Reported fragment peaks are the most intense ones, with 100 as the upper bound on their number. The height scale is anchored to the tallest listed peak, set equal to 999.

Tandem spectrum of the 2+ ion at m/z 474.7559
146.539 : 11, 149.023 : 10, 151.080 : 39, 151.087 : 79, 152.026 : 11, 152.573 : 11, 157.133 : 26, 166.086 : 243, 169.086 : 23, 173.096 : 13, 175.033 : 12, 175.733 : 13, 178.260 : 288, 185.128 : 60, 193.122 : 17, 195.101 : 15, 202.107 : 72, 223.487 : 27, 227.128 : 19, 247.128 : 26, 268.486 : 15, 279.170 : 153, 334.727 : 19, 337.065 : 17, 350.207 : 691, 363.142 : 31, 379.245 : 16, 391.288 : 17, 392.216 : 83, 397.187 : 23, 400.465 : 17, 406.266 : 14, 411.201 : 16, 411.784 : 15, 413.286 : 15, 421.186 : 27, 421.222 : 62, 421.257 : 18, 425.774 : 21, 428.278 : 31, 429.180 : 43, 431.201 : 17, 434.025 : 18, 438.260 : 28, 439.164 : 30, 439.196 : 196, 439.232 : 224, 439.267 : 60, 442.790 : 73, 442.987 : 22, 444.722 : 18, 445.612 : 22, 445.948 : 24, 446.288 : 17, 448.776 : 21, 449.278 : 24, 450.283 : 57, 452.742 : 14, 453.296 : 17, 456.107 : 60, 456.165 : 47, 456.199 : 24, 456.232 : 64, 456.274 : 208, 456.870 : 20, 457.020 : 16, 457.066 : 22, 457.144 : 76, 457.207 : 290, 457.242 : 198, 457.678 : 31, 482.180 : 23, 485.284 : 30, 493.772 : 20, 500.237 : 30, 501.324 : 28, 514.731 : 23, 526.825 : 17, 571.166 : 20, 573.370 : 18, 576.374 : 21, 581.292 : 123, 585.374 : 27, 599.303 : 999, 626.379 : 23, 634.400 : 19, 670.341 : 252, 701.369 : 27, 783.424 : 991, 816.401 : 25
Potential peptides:
  EEQLVALF (95%)
PTMs: none
Molecular formula: C44H69N9O14
Theoretical neutral mass: 947.4964 Da
Mass error: +0.9 ppm
Share of listed intensity explained: 51%
Bonds covered: 4 of 7
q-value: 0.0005
Protein match: cAMP-dependent protein kinase type II-beta regulatory subunit (PRKAR2B, P31323)
Position in protein: 400-407
Species: Homo sapiens
Residues whose order the peaks leave open: E1-L4
Fragment annotation:
ion	m/z
AL-CO internal	157.133
y1	166.086
AL internal	185.128
y2	279.170
y3	350.207
y4	449.278
b4	500.237
b5-H2O	581.292
b5	599.303
b6	670.341
b7	783.424

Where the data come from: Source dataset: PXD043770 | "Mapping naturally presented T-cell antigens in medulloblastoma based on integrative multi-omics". The sample was sourced from Homo sapiens. Sample conditions: material: brain tumor tissue; clinical group: medulloblastoma; extract: HLA class I immunoprecipitation (W6/32). The analysis was done without digesting the sample with a protease. Acquisition details: instrument Orbitrap Fusion Lumos, fragmentation CID.